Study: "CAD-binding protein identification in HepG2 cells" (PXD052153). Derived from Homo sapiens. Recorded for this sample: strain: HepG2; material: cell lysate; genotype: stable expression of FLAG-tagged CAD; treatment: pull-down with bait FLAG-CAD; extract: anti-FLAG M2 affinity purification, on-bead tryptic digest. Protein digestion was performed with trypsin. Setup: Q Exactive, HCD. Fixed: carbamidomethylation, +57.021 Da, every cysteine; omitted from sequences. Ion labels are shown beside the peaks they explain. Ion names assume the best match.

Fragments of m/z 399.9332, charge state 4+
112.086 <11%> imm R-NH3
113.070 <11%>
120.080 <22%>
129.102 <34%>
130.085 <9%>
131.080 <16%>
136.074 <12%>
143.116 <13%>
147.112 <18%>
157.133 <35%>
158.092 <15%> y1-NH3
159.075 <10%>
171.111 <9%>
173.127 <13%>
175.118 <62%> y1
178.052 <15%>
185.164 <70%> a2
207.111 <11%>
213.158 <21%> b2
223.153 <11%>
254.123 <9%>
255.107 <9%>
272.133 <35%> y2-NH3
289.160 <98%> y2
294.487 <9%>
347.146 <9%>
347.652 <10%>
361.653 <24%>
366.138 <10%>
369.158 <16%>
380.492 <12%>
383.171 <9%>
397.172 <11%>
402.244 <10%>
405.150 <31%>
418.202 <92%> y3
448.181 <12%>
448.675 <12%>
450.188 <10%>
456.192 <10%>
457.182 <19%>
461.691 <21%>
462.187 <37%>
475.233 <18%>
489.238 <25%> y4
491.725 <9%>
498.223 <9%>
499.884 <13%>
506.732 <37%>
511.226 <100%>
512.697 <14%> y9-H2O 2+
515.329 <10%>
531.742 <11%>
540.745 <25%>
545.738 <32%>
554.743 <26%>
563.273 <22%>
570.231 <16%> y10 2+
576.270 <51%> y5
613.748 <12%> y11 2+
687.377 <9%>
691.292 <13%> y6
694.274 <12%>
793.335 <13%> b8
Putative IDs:
#1 VLGTSPEAIDSAENR + a calcium ion in place of two protons (+37.947 Da) (site open): strong, 90%
Taxon: Homo sapiens; Neutral mass: 1595.704 Da